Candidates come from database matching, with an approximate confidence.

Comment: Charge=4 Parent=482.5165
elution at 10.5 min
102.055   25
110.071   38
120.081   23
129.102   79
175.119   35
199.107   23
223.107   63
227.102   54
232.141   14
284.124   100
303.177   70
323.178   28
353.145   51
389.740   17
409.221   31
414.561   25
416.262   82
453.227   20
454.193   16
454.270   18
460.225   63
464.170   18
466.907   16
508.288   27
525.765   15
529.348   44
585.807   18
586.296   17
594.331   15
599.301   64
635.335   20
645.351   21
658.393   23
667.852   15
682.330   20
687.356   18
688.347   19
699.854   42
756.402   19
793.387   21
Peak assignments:
- y1 +R, 175.12
- y2 +G, 232.14
- y3 +A, 303.18
- y4 +I, 416.26
- y5 +I, 529.35
- y6 +E, 658.39
- b10²⁺, 585.81
- b11²⁺ +V, 635.34
- b12²⁺ +E, 699.85
- b12³⁺, 466.91
- b13²⁺ +I, 756.40
- E immonium, 102.06
- H immonium, 110.07
Hits:
#1 M[+15.9949]KTHVKKGDEVEIIAGR (prob. 0.90)
Modifications: oxidation on M1
Chemical formula: C82H143N25O26S
Precursor mass error: +0.6 ppm
Bonds covered: 7 of 16
Source protein: Large ribosomal subunit protein uL24 (rplX, B2UQM2)
Protein positions: 1-17

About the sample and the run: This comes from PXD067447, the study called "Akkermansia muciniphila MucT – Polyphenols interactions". Source organism: Akkermansia muciniphila ATCC BAA-835. The sample: strain: MucT (ATCC BAA-835); material: cells; medium: basal medium; treatment: vehicle control; time: 21 h. Proteins were cut into peptides with trypsin. Spectra were acquired by HCD fragmentation; the instrument was Orbitrap Exploris 480.